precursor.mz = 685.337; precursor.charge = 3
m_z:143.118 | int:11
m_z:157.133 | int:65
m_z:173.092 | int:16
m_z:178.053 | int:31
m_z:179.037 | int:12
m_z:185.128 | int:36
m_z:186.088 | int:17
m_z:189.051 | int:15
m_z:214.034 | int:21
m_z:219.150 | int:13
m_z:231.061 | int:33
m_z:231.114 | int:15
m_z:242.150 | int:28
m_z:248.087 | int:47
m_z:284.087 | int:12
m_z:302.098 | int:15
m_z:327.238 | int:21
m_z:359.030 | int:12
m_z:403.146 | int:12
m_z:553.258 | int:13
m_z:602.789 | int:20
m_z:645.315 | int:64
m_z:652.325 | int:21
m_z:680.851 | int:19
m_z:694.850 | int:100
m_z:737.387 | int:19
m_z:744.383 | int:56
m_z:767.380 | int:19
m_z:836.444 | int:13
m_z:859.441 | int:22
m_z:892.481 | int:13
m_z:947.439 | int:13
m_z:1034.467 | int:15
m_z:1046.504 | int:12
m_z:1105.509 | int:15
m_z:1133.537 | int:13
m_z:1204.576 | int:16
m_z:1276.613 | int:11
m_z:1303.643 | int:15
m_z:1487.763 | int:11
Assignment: ALGISPFHEHAEVVFTAND
Certainty: good, 90%
Mods: none
Molecular formula: C93H136N24O29
Theoretical neutral mass: 2052.9905 Da
Explained intensity: 57%
Bonds covered: 6 of 18
Protein match: Transthyretin (TTR, P02766)
Observed mass: 2052.989 Da
Assignments: 157.133 a2; 173.092 int. TA; 185.128 b2; 186.088 int. AN; 231.061 y2-NH3; 242.150 b3; 248.087 y2; 302.098 y3-NH3; 403.146 y4-NH3; 645.315 b12 2+; 694.850 b13 2+; 744.383 b14 2+; 859.441 b16-H2O 2+; 947.439 y9-H2O; 1487.763 b14

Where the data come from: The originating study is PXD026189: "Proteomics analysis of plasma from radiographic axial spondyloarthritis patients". The origin of the sample is Homo sapiens. Protein digestion was performed with trypsin. The instrument used was Q Exactive HF.